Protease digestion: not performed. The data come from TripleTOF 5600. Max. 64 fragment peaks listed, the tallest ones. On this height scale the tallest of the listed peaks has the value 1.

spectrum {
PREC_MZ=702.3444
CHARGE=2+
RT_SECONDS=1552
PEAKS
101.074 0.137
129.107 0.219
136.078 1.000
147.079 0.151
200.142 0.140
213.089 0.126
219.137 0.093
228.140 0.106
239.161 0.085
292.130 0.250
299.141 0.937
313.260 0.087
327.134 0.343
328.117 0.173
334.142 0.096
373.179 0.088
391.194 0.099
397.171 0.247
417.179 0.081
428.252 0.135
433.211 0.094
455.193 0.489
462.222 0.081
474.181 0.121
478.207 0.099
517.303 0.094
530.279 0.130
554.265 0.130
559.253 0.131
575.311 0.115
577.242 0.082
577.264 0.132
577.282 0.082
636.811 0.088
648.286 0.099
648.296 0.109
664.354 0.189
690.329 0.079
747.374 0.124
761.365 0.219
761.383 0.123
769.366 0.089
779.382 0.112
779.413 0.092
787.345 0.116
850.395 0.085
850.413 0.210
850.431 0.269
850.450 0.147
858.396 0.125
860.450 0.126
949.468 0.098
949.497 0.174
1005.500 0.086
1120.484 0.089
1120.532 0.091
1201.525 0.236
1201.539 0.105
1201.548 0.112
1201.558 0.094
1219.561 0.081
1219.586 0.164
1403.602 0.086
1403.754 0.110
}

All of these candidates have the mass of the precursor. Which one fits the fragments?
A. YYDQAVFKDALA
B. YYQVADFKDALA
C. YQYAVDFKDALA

B: YYQVADFKDALA.

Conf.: secure
Interpreted peaks: {"136.078": "imm. Y", "299.141": "a2+", "327.134": "b2+", "334.142": "int(ADF)", "428.252": "int(KDAL)", "433.211": "int(VADF)", "455.193": "b3+", "517.303": "y5+", "530.279": "y10-H2O++", "554.265": "b4+", "664.354": "y6+", "761.383": "y7-H2O+", "779.382": "y7+", "850.431": "y8+", "949.497": "y9+", "1201.548": "b10+"}